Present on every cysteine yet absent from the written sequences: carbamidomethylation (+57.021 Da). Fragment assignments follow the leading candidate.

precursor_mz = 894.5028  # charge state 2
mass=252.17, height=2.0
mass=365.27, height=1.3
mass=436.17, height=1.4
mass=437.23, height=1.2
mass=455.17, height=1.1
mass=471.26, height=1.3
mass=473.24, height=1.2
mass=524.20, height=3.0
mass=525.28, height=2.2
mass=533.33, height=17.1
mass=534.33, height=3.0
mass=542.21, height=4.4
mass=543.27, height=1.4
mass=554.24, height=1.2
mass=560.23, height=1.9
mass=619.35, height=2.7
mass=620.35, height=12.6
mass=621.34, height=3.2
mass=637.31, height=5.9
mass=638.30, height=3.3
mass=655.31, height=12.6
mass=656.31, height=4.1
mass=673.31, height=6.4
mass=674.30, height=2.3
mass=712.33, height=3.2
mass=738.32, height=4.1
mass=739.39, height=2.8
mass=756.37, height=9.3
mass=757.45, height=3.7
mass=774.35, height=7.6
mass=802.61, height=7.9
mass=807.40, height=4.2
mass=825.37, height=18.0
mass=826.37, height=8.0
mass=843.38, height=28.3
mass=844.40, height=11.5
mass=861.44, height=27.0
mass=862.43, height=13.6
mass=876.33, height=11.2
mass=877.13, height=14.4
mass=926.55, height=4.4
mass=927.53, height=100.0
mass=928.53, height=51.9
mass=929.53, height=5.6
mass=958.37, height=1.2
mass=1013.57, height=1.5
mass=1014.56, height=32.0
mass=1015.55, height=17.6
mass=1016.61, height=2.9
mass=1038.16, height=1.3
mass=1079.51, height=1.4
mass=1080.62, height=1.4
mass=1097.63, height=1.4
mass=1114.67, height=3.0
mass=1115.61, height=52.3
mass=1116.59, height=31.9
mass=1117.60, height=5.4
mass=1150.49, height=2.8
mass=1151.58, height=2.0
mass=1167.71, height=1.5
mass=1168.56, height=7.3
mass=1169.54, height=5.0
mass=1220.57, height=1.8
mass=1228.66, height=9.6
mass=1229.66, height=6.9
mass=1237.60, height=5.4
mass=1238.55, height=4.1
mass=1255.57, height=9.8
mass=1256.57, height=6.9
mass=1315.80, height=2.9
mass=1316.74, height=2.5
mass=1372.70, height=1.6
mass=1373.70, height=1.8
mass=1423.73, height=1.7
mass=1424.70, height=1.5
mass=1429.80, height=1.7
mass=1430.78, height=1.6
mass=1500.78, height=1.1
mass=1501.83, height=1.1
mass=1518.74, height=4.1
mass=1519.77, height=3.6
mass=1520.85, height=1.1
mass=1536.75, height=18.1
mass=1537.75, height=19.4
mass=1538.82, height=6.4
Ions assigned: y2 +PK(+8) = 252.17, y5 +PAL = 533.33, y6 +S = 620.35, y9 +PPL = 927.53, y10 +S = 1014.56, y11 +T = 1115.61, y12 +I = 1228.66, y13 +S = 1315.80, y17++ = 802.61, b6 = 473.24, b7 +S = 560.23, b8 +I = 673.31, b9 +T = 774.35, b10 +S = 861.44, b13 +PPL = 1168.56, b14 +S = 1255.57, b16 +PA = 1423.73, b17 +L = 1536.75, b7-H2O = 542.21, b8-H2O = 655.31, b9-H2O = 756.37, b10-H2O = 843.38, b13-H2O = 1150.49, b14-H2O = 1237.60, b17-H2O = 1518.74, y5 iso1 = 534.33, b7-H2O iso1 = 543.27, y6 iso1 = 621.34, b8 iso1 = 674.30, b9-H2O iso1 = 757.45, b10-H2O iso1 = 844.40, b10 iso1 = 862.43, y9 iso1 = 928.53, y10 iso1 = 1015.55, y11 iso1 = 1116.59, b13 iso1 = 1169.54, y12 iso1 = 1229.66, b14-H2O iso1 = 1238.55, b14 iso1 = 1256.57, y13 iso1 = 1316.74, b16 iso1 = 1424.70, b17 iso1 = 1537.75
Top hit: ALSSGGSITSPPLSPALPK(+8) (0.99)
Monoisotopic mass: 1786.9920 Da | Precursor error: -0.5 ppm | Intensity explained: 79% | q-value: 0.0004 | Protein match: GRB10-interacting GYF protein 2 (GIGYF2, Q6Y7W6) | Protein positions: 17-35 | Organism: Homo sapiens | Order taken from the database: A1-L2, S3-G6, P11-L13, P15-A16, P18-K19

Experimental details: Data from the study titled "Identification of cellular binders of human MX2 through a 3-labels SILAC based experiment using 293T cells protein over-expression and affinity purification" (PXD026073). Source species: Homo sapiens. The sample: strain: 293T; material: cell lysate; extract: streptavidin affinity purification. Digestion of the proteins employed trypsin. Measurements were performed with LTQ Orbitrap Velos as the instrument. Fragments were measured at unit resolution, so match them within 0.5 m/z.